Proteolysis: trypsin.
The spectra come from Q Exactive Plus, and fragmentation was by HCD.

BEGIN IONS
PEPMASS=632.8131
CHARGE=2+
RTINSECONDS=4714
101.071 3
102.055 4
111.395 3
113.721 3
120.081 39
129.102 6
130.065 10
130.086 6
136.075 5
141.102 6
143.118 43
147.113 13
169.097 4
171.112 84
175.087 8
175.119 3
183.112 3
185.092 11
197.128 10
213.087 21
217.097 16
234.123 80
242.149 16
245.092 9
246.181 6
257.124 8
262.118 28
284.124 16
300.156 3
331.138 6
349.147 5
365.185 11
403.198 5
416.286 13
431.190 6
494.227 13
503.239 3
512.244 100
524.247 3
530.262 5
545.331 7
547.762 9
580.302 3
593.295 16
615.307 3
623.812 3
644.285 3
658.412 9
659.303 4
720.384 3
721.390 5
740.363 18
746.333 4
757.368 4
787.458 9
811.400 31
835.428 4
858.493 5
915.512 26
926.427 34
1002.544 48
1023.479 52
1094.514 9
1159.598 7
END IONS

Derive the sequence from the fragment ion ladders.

The neutral mass of the precursor (m/z 632.8131, 2+) is 1263.612 Da.

The y ladder begins at 19.018 (water plus a proton) and is read from the C-terminus:
y1 147.113: +128.095 = K
y3 365.185: +218.072 = a gap (could be A + M(+15.99), or M + S, in either order)
y4 494.227: +129.042 = E
y5 593.295: +99.068 = V
y6 740.363: +147.068 = F
y7 811.400: +71.037 = A
y8 926.427: +115.027 = D
y9 1023.479: +97.052 = P
y10 1094.514: +71.035 = A
MH+ - last y ion: 170.10 = a gap (could be A + V, or G + L/I, in either order)

For the b series, read from the N-terminus and start from a proton (1.007):
b2 171.112: +170.105 = a gap (could be A + V, or G + L/I, in either order)
b3 242.149: +71.037 = A

These singly charged ions give only part of the sequence: {170.105}APDAFVE{218.072}K.

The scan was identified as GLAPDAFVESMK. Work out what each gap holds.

170.105 Da is GL, whose residues add up to 170.106.
218.072 Da is SM, whose residues add up to 218.073.
Total: 1263.617 Da calculated, 1263.612 Da from the precursor.

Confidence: 99%
Annotation:
512.244	y9^2
171.112	b2
1023.479	y9
143.118	a2
120.081	immonium F
926.427	y8
811.400	y7
213.087	internal-PD
740.363	y6
284.124	internal-APD
593.295	y5
242.149	b3
494.227	y4
147.113	y1
185.092	internal-PD-CO
365.185	y3
1094.514	y10
547.762	y10^2
431.190	internal-PDAF
130.086	y1-NH3
129.102	y1-H2O
141.102	internal-AP-CO
530.262	internal-PDAFV
102.055	immonium E
659.303	internal-PDAFVE
169.097	internal-AP
503.239	y9-H2O^2
623.812	precursor-H2O^2